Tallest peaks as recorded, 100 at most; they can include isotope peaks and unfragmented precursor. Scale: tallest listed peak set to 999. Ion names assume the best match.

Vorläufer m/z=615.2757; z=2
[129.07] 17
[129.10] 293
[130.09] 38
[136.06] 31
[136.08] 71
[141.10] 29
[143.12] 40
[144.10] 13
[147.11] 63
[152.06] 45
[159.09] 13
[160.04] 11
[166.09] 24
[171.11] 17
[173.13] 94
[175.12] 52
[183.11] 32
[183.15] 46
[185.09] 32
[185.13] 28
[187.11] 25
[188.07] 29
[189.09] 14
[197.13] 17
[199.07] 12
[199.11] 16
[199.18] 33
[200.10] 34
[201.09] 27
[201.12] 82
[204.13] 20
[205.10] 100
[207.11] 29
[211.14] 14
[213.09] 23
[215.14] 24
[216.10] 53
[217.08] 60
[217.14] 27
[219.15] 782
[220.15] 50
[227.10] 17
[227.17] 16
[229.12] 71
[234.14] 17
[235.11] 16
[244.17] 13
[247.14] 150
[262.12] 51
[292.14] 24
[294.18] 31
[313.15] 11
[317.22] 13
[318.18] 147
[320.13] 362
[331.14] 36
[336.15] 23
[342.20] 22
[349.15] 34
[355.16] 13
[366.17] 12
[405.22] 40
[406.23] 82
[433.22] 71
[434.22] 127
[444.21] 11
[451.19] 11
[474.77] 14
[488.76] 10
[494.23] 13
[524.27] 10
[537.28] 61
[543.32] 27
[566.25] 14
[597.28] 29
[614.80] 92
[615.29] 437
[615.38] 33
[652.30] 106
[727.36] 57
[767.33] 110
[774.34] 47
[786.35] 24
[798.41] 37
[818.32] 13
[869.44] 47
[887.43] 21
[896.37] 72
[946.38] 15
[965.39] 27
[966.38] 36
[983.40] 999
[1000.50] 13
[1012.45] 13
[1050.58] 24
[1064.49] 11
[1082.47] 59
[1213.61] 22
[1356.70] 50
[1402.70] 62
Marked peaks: 166.09 -> y1, 187.11 -> int. VS, 189.09 -> int. SE-28, 199.07 -> int. SE-18, 216.10 -> int. NT, 217.08 -> int. SE, 219.15 -> a2, 220.15 -> a2 13C, 247.14 -> b2, 537.28 -> y4, 652.30 -> y5, 767.33 -> y6, 896.37 -> y7, 946.38 -> b8-17, 965.39 -> y8-18, 966.38 -> y8-17, 983.40 -> y8, 1082.47 -> y9
Putative IDs:
* FVSEDDRNTF	confident
Calculated mass: 1228.5360 Da
Precursor error: +0.7 ppm
Intensity explained: 41%
Cleavages seen: 7 of 9
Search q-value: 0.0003
Protein's organism: Mus musculus
Observed mass: 1228.537 Da
Termini: one end was not made by the enzyme
Order not fixed by the main ion series: R7-T9

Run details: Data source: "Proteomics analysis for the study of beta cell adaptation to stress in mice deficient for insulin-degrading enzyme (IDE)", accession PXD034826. Organism(s): Mus musculus. Experimental condition: strain: NOD; material: pancreatic islets. Proteins were subjected to digestion with trypsin. These spectra were measured on timsTOF. Peaks come from MaxQuant's processed lists, in which most multiply charged fragments are given as 1+.